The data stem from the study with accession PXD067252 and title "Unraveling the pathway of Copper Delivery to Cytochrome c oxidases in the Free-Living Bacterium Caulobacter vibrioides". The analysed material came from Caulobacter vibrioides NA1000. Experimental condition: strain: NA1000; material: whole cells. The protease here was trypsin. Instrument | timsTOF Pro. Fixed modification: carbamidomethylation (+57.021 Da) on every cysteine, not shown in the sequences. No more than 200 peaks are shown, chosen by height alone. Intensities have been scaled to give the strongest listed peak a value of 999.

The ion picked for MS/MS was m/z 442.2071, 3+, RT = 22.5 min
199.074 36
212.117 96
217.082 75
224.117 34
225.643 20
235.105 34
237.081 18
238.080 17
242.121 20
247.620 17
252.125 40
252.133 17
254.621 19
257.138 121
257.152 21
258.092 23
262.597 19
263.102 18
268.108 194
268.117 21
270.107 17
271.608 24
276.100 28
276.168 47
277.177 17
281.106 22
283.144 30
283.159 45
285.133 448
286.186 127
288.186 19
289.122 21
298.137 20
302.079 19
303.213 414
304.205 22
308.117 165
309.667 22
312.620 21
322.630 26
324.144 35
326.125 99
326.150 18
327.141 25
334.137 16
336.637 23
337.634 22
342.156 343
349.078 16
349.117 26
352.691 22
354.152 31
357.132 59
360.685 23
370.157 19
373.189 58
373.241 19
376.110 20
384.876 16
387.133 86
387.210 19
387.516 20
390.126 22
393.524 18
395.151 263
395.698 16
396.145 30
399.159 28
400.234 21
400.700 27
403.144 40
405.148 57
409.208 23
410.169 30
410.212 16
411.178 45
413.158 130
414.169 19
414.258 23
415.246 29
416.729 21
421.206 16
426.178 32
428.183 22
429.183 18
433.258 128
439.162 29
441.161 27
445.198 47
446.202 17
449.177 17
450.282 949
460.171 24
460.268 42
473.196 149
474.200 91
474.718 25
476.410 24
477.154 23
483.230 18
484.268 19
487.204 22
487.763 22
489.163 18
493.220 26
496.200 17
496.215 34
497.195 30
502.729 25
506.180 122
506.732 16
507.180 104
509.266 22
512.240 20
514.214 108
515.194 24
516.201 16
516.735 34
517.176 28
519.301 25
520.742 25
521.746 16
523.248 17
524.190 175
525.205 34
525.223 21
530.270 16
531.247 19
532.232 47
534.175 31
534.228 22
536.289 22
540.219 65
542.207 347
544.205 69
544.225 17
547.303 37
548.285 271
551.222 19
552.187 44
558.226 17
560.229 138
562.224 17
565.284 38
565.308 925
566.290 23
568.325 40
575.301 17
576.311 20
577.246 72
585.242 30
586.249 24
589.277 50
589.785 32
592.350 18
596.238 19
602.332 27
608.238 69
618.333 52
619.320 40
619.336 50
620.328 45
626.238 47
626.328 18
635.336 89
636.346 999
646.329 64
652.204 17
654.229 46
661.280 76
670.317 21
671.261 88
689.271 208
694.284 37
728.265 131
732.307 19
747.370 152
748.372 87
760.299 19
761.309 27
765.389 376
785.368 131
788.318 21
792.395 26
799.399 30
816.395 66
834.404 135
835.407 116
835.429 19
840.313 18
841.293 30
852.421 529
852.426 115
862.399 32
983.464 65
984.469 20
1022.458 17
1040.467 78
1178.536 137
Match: FHGMSEADFKR
Estimated confidence: 99%
Precursor error: -2.7 ppm
Intensity explained: 55%
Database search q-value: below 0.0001
Organism: Caulobacter vibrioides
Precursor neutral mass: 1323.599 Da
Matched peaks:
217.082,internal-SE
225.643,y3^2+
235.105,internal-DF-28
257.138,a2
258.092,internal-GMS-18
263.102,internal-DF
276.100,internal-GMS
283.159,y4^2+
285.133,b2
286.186,y2-17
303.213,y2
309.667,y5-18^2+
324.144,b3-18
326.125,internal-HGM
334.137,internal-ADF
342.156,b3
403.144,internal-SEAD
413.158,internal-HGMS
433.258,y3-17
445.198,a4
446.202,a4 iso1
450.282,y3
473.196,b4
474.200,b4 iso1
483.230,y8-18^2+
520.742,y9^2+
532.232,a5
547.303,y4-18
548.285,y4-17
560.229,b5
565.308,y4
589.277,y10^2+
618.333,y5-18
619.320,y5-17
636.346,y5
661.280,a6
671.261,b6-18
689.271,b6
765.389,y6
834.404,y7-18
835.407,y7-18 iso1
852.421,y7
983.464,y8
984.469,y8 iso1